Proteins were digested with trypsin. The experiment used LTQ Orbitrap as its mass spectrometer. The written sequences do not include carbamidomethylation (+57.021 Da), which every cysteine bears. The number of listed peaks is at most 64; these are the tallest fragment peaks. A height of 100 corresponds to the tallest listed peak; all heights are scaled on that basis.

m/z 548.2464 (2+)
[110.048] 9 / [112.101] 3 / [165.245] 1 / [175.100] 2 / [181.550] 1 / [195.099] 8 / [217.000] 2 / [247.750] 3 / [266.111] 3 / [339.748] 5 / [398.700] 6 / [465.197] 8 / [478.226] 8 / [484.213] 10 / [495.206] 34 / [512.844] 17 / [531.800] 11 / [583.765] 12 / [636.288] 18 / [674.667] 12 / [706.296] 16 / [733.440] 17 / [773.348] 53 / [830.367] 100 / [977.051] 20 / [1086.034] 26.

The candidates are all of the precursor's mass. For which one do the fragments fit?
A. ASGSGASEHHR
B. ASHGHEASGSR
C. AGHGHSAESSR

C, that is, AGHGHSAESSR. Looking at matched b and y ions, we get 0 for A, 0 for B and 5 for C.

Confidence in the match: secure, 99%
Marked peaks:
m/z 478.226: y4
m/z 484.213: y9++
m/z 636.288: y6
m/z 773.348: y7
m/z 830.367: y8